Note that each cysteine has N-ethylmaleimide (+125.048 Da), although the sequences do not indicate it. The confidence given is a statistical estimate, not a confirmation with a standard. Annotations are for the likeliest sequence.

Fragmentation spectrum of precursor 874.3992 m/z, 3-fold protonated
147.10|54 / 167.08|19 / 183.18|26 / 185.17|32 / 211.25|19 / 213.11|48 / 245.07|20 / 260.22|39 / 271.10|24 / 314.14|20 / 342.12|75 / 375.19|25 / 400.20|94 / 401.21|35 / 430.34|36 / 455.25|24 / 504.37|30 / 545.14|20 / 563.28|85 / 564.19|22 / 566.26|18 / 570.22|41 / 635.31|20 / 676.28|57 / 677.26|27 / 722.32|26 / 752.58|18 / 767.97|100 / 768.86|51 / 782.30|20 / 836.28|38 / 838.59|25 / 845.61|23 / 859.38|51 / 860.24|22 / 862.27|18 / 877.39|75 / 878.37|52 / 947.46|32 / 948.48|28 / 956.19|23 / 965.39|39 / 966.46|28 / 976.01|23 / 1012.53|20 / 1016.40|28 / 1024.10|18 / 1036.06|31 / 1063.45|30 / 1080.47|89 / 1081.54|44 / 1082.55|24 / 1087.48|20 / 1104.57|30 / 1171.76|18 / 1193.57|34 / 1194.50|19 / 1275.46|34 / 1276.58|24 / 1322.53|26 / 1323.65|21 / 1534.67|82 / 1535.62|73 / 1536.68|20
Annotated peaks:
y1: 147.10
y2: 260.22
b2: 271.10
y3: 375.19
b3: 400.20
b3 13C: 401.21
y4: 504.37
b4-H2O: 545.14
b4: 563.28
b4 13C: 564.19
y5: 635.31
b5: 676.28
b5 13C: 677.26
y6: 722.32
y13^2: 767.97
y7: 836.28
b7-H2O: 859.38
b7-H2O 13C: 860.24
b7: 877.39
b7 13C: 878.37
y8-H2O: 947.46
y8: 965.39
y8 13C: 966.46
y9-NH3: 1063.45
y9: 1080.47
y9 13C: 1081.54
b9: 1087.48
y10: 1193.57
y10 13C: 1194.50
y11: 1322.53
y11 13C: 1323.65
y13: 1534.67
y13 13C: 1535.62
Proposed peptide: (+42.01)-LDEYLNSPLPDEIDENSMEDIK [80%] or none of these [20%]
Precursor neutral mass: 2620.176 Da

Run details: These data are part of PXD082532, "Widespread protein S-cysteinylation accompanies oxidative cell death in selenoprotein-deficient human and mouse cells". Species listed for the study: Homo sapiens and Mus musculus. Conditions of this sample: extract: in-gel tryptic digest. Digested with trypsin. The mass spectrometer used was Orbitrap Fusion Lumos, with HCD as the fragmentation method. Fragments were measured at unit resolution, so match them within 0.5 m/z.